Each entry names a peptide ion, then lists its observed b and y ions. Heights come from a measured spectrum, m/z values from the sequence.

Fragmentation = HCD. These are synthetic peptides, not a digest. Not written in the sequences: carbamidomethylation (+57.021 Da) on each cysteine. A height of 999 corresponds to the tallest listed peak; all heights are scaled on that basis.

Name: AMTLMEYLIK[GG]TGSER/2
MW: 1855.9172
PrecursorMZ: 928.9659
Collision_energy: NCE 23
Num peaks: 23
175.119 90 y(1)
304.133 150 b(3)
391.194 160 y(3)
417.217 190 b(4)
448.215 350 y(4)
548.257 100 b(5)
549.263 749 y(5)
677.300 200 b(6)
720.861 210 y(11) 2+
777.389 110 b(13) 2+
791.401 999 y(6)
827.927 330 y(13) 2+
840.363 250 b(7)
904.485 629 y(7)
953.447 410 b(8)
1017.569 490 y(8)
1066.531 450 b(9)
1180.632 509 y(9)
1308.669 260 b(10)
1309.675 549 y(10)
1409.717 180 b(11)
1440.715 250 y(11)
1466.738 80 b(12)

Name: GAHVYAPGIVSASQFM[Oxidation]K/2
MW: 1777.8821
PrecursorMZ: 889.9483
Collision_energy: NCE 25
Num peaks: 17
266.125 719 b(3)
294.148 70 y(2)
365.193 949 b(4)
528.257 390 b(5)
599.294 979 b(6)
656.307 80 y(5)
753.368 50 b(8)
814.376 110 y(7)
825.919 170 y(15) 2+
866.452 90 b(9)
913.445 50 y(8)
965.520 100 b(10)
1180.603 999 y(11)
1251.640 400 y(12)
1338.680 60 b(14)
1414.703 589 y(13)
1513.772 90 y(14)

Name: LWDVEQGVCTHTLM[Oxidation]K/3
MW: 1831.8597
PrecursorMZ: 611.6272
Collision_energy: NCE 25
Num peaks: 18
294.148 10 y(2)
300.171 170 b(2)
415.198 90 b(3)
453.712 20 y(7) 2+
508.280 10 y(4)
514.266 10 b(4)
531.757 40 y(9) 2+
595.786 60 y(10) 2+
645.339 10 y(5)
660.308 170 y(11) 2+
709.842 170 y(12) 2+
746.387 20 y(6)
767.355 999 y(13) 2+
828.389 30 b(7)
860.395 240 y(14) 2+
906.417 40 y(7)
1062.507 40 y(9)
1190.566 10 y(10)

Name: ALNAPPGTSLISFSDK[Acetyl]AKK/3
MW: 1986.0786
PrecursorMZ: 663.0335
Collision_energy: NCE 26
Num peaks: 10
185.128 50 b(2)
299.171 110 b(3)
370.208 50 b(4)
760.920 130 y(14) 2+
809.446 999 y(15) 2+
844.965 110 y(16) 2+
901.986 160 y(17) 2+
952.510 20 y(8)
1065.594 10 y(9)
1520.832 10 y(14)

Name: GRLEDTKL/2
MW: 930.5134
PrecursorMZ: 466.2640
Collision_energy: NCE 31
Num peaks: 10
132.102 50 y(1)
214.130 40 b(2)
260.197 90 y(2)
327.214 20 b(3)
361.245 120 y(3)
400.717 30 b(7) 2+
456.257 110 b(4)
571.283 999 b(5)
672.331 420 b(6)
800.426 100 b(7)

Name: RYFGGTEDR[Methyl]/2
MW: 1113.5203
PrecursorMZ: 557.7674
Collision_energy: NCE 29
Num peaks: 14
189.135 919 y(1)
304.162 819 y(2)
320.172 20 b(2)
467.240 30 b(3)
524.262 20 b(4)
534.252 20 y(4)
581.283 20 b(5)
591.273 30 y(5)
648.295 120 y(6)
682.331 80 b(6)
795.363 220 y(7)
811.373 669 b(7)
926.400 999 b(8)
958.427 370 y(8)

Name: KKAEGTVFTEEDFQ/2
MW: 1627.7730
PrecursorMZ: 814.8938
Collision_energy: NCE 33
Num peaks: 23
147.076 999 y(1)
257.197 90 b(2)
294.145 500 y(2)
328.234 40 b(3)
409.172 30 y(3)
431.245 20 b(8) 2+
457.277 80 b(4)
481.769 20 b(9) 2+
514.298 30 b(5)
538.214 20 y(4)
546.290 60 b(10) 2+
610.812 40 b(11) 2+
615.346 100 b(6)
668.325 230 b(12) 2+
714.414 220 b(7)
741.859 50 b(13) 2+
768.305 10 y(6)
861.483 180 b(8)
962.531 90 b(9)
1091.573 70 b(10)
1220.616 50 b(11)
1335.643 140 b(12)
1482.711 30 b(13)

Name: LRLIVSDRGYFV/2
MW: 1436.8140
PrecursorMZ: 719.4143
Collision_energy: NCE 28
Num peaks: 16
118.086 80 y(1)
265.155 370 y(2)
270.192 380 b(2)
383.277 110 b(3)
477.298 519 b(8) 2+
496.361 120 b(4)
505.809 80 b(9) 2+
587.341 200 b(10) 2+
595.429 100 b(5)
641.341 999 y(5)
660.875 390 b(11) 2+
797.488 939 b(7)
843.400 210 y(7)
942.468 270 y(8)
1055.552 250 y(9)
1168.636 669 y(10)

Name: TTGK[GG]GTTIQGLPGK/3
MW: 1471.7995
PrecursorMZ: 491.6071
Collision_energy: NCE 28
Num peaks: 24
147.113 70 y(1)
203.103 230 b(2)
204.134 80 y(2)
301.187 999 y(3)
330.669 10 b(6) 2+
356.721 40 y(7) 2+
381.193 30 b(7) 2+
414.271 50 y(4)
437.735 30 b(8) 2+
471.293 519 y(5)
501.764 10 b(9) 2+
502.262 60 b(4)
559.283 90 b(5)
599.351 629 y(6)
607.349 40 y(11) 2+
635.859 220 y(12) 2+
660.331 80 b(6)
712.435 130 y(7)
761.379 290 b(7)
813.483 70 y(8)
874.463 80 b(8)
914.531 20 y(9)
971.552 160 y(10)
1059.543 20 b(10)

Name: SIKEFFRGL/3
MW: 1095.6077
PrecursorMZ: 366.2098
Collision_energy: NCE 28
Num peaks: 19
132.102 40 y(1)
189.123 40 y(2)
201.123 90 b(2)
229.634 20 b(4) 2+
246.650 20 y(4) 2+
320.184 20 y(5) 2+
329.218 30 b(3)
345.224 480 y(3)
448.753 759 y(7) 2+
454.753 20 b(7) 2+
458.261 200 b(4)
483.264 20 b(8) 2+
492.293 969 y(4)
505.295 80 y(8) 2+
605.329 50 b(5)
639.361 739 y(5)
752.398 20 b(6)
768.404 999 y(6)
896.499 50 y(7)

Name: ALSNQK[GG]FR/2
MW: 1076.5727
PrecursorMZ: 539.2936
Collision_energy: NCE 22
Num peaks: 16
175.119 80 y(1)
185.128 290 b(2)
272.160 100 b(3)
322.187 150 y(2)
346.696 10 y(4) 2+
386.203 30 b(4)
403.717 60 y(5) 2+
447.233 999 y(6) 2+
503.775 180 y(7) 2+
514.262 60 b(5)
564.325 200 y(3)
692.384 150 y(4)
756.400 90 b(6)
806.427 200 y(5)
893.459 809 y(6)
903.468 80 b(7)

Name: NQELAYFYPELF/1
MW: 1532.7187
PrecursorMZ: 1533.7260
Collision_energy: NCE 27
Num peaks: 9
243.109 200 b(2)
372.151 380 b(3)
485.235 400 b(4)
505.266 879 y(4)
556.273 400 b(5)
668.329 839 y(5)
719.336 579 b(6)
866.404 999 b(7)
1029.468 629 b(8)

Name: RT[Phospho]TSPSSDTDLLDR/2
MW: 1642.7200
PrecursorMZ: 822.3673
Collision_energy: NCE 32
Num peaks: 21
175.119 839 y(1)
290.146 70 y(2)
338.122 490 b(2)
403.230 60 y(3)
516.314 999 y(4)
526.202 150 b(4)
564.714 30 b(10) 2+
631.341 40 y(5)
732.389 689 y(6)
847.416 30 y(7)
912.346 200 b(8)
934.448 60 y(8)
1021.480 40 y(9)
1118.532 669 y(10)
1128.421 250 b(10)
1205.564 230 y(11)
1241.505 30 b(11)
1306.612 480 y(12)
1354.589 40 b(12)
1469.616 140 b(13)
1487.626 30 y(13)